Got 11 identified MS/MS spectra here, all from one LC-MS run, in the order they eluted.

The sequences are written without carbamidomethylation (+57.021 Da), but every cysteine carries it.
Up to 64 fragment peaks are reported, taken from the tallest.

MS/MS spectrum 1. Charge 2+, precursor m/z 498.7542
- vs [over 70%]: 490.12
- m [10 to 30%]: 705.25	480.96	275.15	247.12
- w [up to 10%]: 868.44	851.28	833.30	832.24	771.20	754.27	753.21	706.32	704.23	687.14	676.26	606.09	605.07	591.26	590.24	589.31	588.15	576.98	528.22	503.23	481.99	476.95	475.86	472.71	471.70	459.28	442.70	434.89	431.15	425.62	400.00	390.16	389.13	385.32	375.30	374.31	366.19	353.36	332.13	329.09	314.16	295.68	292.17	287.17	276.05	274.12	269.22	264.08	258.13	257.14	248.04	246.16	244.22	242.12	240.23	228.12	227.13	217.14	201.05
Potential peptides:
  QYDSEVKK	very strong, 99%
PTMs: none | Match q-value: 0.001 | Taxon: Bacillus subtilis
Annotated peaks:
m/z 258.13: y2-NH3
m/z 264.08: a2
m/z 274.12: b2-H2O
m/z 275.15: y2 or b2-NH3
m/z 295.68: y5++
m/z 374.31: y3
m/z 375.30: y3 isotope
m/z 389.13: b3-H2O
m/z 390.16: b3-NH3
m/z 490.12: precursor-H2O++
m/z 503.23: y4
m/z 590.24: y5
m/z 591.26: y5 isotope
m/z 605.07: b5-H2O
m/z 704.23: b6-H2O
m/z 705.25: y6 or b6-NH3
m/z 832.24: b7-H2O
m/z 868.44: y7

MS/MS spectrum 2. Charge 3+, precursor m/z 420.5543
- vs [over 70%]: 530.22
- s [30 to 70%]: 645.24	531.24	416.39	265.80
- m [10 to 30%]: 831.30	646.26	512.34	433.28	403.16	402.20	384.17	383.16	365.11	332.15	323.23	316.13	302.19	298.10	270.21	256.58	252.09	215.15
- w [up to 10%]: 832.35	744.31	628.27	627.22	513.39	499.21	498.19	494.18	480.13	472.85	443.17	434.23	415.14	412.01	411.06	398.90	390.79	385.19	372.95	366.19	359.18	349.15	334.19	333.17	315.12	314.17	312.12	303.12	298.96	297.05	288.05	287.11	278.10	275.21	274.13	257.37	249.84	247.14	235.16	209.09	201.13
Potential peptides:
  EGEISVDPTGKK	very strong, 99%
PTMs: none | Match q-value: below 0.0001 | Taxon: Bacillus subtilis
Annotated peaks:
m/z 265.80: y5++
m/z 275.21: y2
m/z 298.10: b3-H2O
m/z 316.13: b3
m/z 323.23: y6++
m/z 332.15: y3
m/z 372.95: y7++
m/z 411.06: b4-H2O
m/z 416.39: y8++
m/z 433.28: y4
m/z 434.23: y4 isotope
m/z 472.85: y9++
m/z 498.19: b5-H2O
m/z 530.22: y5
m/z 531.24: y5 isotope
m/z 645.24: y6
m/z 646.26: y6 isotope
m/z 744.31: y7
m/z 831.30: y8
m/z 832.35: y8 isotope

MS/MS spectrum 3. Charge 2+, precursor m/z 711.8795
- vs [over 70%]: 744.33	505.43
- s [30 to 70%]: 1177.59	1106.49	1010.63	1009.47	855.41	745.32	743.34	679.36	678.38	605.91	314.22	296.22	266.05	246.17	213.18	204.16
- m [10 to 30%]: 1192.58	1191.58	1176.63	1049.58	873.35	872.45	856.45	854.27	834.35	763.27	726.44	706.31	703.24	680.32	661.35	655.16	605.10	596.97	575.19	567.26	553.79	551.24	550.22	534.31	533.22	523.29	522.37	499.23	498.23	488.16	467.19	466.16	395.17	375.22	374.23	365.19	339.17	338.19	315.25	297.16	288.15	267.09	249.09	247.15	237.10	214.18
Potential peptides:
  RTAFVMGASQGIGK	strong, 90%
PTMs: none | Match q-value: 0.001 | Taxon: Bacillus subtilis
Annotated peaks:
m/z 204.16: y2
m/z 374.23: y4
m/z 575.19: b5
m/z 678.38: a6
m/z 706.31: b6
m/z 763.27: b7
m/z 834.35: b8
m/z 1049.58: b10
m/z 1106.49: b11

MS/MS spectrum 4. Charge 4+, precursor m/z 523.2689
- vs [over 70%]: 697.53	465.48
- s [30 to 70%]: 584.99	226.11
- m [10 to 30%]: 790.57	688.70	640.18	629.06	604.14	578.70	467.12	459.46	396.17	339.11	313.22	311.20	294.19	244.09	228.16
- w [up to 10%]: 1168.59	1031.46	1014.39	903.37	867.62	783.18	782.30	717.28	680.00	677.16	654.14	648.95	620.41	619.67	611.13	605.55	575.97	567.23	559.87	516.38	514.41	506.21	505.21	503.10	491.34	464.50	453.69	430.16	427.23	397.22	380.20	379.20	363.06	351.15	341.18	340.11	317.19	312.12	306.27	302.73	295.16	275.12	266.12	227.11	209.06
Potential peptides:
  ENLGLGIPQHQSVLHSSHH	very strong, 99%
PTMs: none | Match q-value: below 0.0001 | Taxon: Bacillus subtilis
Annotated peaks:
m/z 226.11: b2-H2O
m/z 244.09: b2
m/z 275.12: y2-H2O
m/z 302.73: y5++
m/z 339.11: b3-H2O
m/z 396.17: b4-H2O
m/z 465.48: y12+++
m/z 467.12: y4
m/z 516.38: y9++
m/z 567.23: b6-NH3
m/z 578.70: y16+++
m/z 584.99: y10++
m/z 604.14: y5
m/z 629.06: b12-H2O++
m/z 688.70: y12-H2O++ or y12-NH3++
m/z 697.53: y12++
m/z 717.28: y6
m/z 782.30: y14++
m/z 867.62: y16++
m/z 903.37: y8
m/z 1031.46: y9
m/z 1168.59: y10

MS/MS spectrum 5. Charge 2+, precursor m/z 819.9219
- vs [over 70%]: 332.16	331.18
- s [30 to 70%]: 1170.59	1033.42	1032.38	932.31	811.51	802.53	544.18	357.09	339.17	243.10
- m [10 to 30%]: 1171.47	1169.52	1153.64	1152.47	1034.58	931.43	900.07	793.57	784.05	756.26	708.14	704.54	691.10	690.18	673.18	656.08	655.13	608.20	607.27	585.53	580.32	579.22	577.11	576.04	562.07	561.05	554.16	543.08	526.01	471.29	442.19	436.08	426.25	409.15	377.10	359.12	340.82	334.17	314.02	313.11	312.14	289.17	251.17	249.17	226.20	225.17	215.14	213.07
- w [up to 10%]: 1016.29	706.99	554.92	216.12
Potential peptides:
  ELNLHTLYTQHNR	very strong, 99%
PTMs: none | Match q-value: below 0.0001 | Taxon: Bacillus subtilis
Annotated peaks:
m/z 215.14: a2
m/z 225.17: b2-H2O
m/z 243.10: b2
m/z 289.17: y2
m/z 339.17: b3-H2O
m/z 357.09: b3
m/z 409.15: y3-NH3
m/z 426.25: y3
m/z 442.19: a4
m/z 554.16: y4
m/z 579.22: a5
m/z 607.27: b5
m/z 655.13: y5
m/z 931.43: y7
m/z 1032.38: y8
m/z 1152.47: y9-NH3
m/z 1153.64: y9-NH3 isotope
m/z 1169.52: y9

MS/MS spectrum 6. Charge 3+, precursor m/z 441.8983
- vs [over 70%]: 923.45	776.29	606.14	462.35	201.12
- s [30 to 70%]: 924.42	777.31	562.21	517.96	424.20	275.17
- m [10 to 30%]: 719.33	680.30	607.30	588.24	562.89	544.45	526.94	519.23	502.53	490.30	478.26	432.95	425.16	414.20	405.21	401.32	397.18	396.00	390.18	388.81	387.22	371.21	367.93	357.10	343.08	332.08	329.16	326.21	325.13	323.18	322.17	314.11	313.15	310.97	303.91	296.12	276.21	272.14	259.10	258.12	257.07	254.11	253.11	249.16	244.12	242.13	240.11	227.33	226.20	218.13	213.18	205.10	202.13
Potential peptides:
  SLAEFGLSEDKK	very strong, 99%
PTMs: none | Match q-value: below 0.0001 | Taxon: Bacillus subtilis
Annotated peaks:
m/z 201.12: b2
m/z 244.12: a3
m/z 254.11: b3-H2O
m/z 258.12: y2-NH3
m/z 272.14: b3
m/z 275.17: y2
m/z 388.81: y7++
m/z 390.18: y3
m/z 462.35: y8++
m/z 519.23: y4
m/z 526.94: y9++
m/z 562.21: y10++
m/z 588.24: y5-H2O
m/z 606.14: y5
m/z 607.30: y5 isotope
m/z 719.33: y6
m/z 776.29: y7
m/z 777.31: y7 isotope
m/z 923.45: y8
m/z 924.42: y8 isotope

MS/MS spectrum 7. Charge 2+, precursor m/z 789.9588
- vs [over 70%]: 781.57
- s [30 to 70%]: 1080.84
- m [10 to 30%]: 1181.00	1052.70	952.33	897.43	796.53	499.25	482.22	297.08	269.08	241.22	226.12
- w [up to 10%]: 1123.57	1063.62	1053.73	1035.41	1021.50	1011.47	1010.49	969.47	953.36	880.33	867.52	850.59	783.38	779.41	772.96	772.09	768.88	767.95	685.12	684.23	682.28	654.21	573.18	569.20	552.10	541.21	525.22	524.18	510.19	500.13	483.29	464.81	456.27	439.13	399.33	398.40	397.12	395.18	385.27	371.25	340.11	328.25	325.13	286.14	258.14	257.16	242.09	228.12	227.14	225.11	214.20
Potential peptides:
  REIGIINVGQPGAVR	very strong, 99%
PTMs: none | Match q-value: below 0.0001 | Taxon: Bacillus subtilis
Annotated peaks:
m/z 257.16: y2-NH3
m/z 269.08: b2-NH3
m/z 286.14: b2
m/z 371.25: a3
m/z 385.27: y4-NH3
m/z 439.13: b4-NH3
m/z 456.27: b4
m/z 482.22: y5-NH3
m/z 483.29: y5-NH3 isotope
m/z 499.25: y5
m/z 500.13: y5 isotope
m/z 541.21: a5
m/z 569.20: b5
m/z 682.28: b6
m/z 684.23: y7
m/z 685.12: y7 isotope
m/z 779.41: b7-NH3
m/z 783.38: y8
m/z 796.53: b7
m/z 867.52: a8
m/z 880.33: y9-NH3
m/z 897.43: y9
m/z 952.33: b9
m/z 953.36: b9 isotope
m/z 1010.49: y10
m/z 1011.47: y10 isotope
m/z 1063.62: b10-NH3
m/z 1080.84: b10
m/z 1123.57: y11

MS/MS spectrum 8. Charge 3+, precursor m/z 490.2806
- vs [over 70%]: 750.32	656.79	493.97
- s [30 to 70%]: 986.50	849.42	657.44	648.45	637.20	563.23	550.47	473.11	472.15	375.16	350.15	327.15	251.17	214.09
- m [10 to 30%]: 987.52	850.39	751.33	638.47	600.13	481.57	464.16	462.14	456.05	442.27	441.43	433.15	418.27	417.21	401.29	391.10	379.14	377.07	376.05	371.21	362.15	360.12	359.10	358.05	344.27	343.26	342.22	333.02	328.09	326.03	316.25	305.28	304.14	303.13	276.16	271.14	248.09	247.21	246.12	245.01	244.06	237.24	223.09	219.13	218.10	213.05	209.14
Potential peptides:
  GVNVIHVLGFQSAK	very strong, 99%
PTMs: none | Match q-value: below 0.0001 | Taxon: Bacillus subtilis
Annotated peaks:
m/z 218.10: y2
m/z 271.14: b3
m/z 305.28: y3
m/z 360.12: b7++
m/z 433.15: y4
m/z 493.97: y9++
m/z 550.47: y10++
m/z 563.23: y5-NH3
m/z 600.13: y11++
m/z 637.20: y6
m/z 656.79: y12++
m/z 750.32: y7
m/z 751.33: y7 isotope
m/z 849.42: y8
m/z 850.39: y8 isotope
m/z 986.50: y9
m/z 987.52: y9 isotope

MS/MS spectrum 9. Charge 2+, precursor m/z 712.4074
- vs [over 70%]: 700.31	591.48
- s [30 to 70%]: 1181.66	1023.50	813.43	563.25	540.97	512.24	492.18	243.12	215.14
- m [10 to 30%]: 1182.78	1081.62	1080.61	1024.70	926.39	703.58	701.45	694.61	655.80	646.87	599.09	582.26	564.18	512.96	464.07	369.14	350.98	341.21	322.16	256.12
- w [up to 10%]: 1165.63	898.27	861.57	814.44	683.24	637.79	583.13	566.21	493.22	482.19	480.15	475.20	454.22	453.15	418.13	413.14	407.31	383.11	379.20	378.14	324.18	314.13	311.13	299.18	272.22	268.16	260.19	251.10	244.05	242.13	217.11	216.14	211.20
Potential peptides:
  LETGPLLHAGLFR	very strong, 99%
PTMs: none | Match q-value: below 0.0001 | Taxon: Bacillus subtilis
Annotated peaks:
m/z 215.14: a2
m/z 243.12: b2
m/z 322.16: y2
m/z 350.98: y6++
m/z 383.11: b4-H2O
m/z 407.31: y7++
m/z 418.13: y3-NH3
m/z 464.07: y8++
m/z 475.20: y4-NH3
m/z 480.15: b5-H2O
m/z 492.18: y4
m/z 493.22: y4 isotope
m/z 512.24: y9++
m/z 540.97: y10++
m/z 563.25: y5
m/z 564.18: y5 isotope
m/z 582.26: y11-H2O++
m/z 591.48: y11++
m/z 646.87: y12-H2O++
m/z 655.80: y12++
m/z 683.24: y6-NH3
m/z 700.31: y6
m/z 701.45: y6 isotope
m/z 703.58: precursor-H2O++
m/z 813.43: y7
m/z 814.44: y7 isotope
m/z 861.57: b8
m/z 926.39: y8
m/z 1023.50: y9
m/z 1080.61: y10
m/z 1081.62: y10 isotope
m/z 1181.66: y11
m/z 1182.78: y11 isotope

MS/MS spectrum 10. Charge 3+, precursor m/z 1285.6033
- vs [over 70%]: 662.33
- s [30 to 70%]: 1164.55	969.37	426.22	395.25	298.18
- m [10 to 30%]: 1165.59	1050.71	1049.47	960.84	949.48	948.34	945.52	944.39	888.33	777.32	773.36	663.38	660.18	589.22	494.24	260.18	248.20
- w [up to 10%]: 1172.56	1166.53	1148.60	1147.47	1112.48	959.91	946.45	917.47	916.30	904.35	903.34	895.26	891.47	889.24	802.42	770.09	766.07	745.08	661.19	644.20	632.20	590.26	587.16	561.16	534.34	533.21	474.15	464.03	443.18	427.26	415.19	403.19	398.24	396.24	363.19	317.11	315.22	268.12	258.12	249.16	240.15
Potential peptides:
  MQGYDVLHPMGWDAFGLPAEQYALDTGNDPAVFTK	strong, 90%
PTMs: none | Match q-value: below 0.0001 | Taxon: Bacillus subtilis
Annotated peaks:
m/z 248.20: y2
m/z 260.18: b2
m/z 298.18: b5++
m/z 317.11: b3
m/z 395.25: y3
m/z 396.24: y3 isotope
m/z 494.24: y4
m/z 662.33: y6
m/z 663.38: y6 isotope
m/z 777.32: y7
m/z 891.47: y8
m/z 903.34: b16++
m/z 944.39: b8
m/z 945.52: b8 isotope
m/z 948.34: y9
m/z 949.48: y9 isotope
m/z 969.37: y18++
m/z 1049.47: y10
m/z 1147.47: y11-NH3
m/z 1164.55: y11
m/z 1165.59: y11 isotope

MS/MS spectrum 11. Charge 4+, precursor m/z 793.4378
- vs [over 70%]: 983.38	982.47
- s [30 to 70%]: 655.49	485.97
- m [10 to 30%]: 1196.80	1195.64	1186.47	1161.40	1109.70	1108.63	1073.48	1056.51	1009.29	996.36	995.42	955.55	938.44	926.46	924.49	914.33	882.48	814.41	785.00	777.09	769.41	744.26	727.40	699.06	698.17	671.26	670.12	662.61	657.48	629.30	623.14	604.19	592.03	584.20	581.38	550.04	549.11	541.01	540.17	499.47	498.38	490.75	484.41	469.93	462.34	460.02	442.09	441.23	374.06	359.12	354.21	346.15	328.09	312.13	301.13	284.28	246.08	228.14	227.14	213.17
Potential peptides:
  LIGAEPDEVAIVPSVSDALVSVASSLTAFGKK	strong, 90%
PTMs: none | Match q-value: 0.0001 | Taxon: Bacillus subtilis
Annotated peaks:
m/z 227.14: b2
m/z 284.28: b3
m/z 469.93: y9++
m/z 484.41: b5
m/z 581.38: b6
m/z 655.49: y20+++
m/z 882.48: b18++
m/z 924.49: b9
m/z 938.44: y9
m/z 982.47: y20++ or y30+++
m/z 995.42: b10
m/z 1108.63: y11
m/z 1109.70: y11 isotope
m/z 1195.64: y12
m/z 1196.80: y12 isotope

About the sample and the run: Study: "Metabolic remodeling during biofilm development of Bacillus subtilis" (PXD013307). Species sampled: Bacillus subtilis subsp. subtilis NCIB 3610 = ATCC 6051 = DSM 10. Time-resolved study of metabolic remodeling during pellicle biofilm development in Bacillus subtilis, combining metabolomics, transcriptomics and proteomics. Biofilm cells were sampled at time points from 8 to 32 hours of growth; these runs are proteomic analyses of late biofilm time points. Conditions of this sample: strain: NCIB 3610; material: pellicle biofilm cells; time: 28 h. Protease used: trypsin. Tandem mass spectra were obtained by HCD. Fragments were measured at unit resolution, so match them within 0.5 m/z.